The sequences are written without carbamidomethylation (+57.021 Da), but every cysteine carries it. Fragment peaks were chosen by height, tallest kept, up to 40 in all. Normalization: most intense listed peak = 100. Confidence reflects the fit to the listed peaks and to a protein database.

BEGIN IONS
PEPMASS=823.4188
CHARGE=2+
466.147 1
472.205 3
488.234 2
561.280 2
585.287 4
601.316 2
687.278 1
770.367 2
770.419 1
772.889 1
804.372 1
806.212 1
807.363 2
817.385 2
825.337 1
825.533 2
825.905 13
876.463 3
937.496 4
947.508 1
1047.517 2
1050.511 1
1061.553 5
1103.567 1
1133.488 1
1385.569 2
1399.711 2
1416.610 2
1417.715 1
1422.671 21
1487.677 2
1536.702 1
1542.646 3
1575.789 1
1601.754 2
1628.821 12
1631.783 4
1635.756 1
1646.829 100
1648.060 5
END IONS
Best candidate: LDQDINATK[hydroxyisobutyryl]ADVEK
Assignment confidence: speculative
Neutral mass: 1644.823 Da
Marked peaks: 472.21 is b4 | 561.28 is y5 | 585.29 is b5 | 770.37 is b7 | 876.46 is y7 | 947.51 is y8 | 1061.55 is y9 | 1399.71 is y12-H2O | 1417.72 is y12

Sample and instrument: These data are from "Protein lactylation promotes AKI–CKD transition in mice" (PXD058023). Biological source: Mus musculus. Sample details: material: kidney. Digestion protease: trypsin. Measured on timsTOF Pro. Fragments with a clear isotope pattern were recalculated as singly charged ions.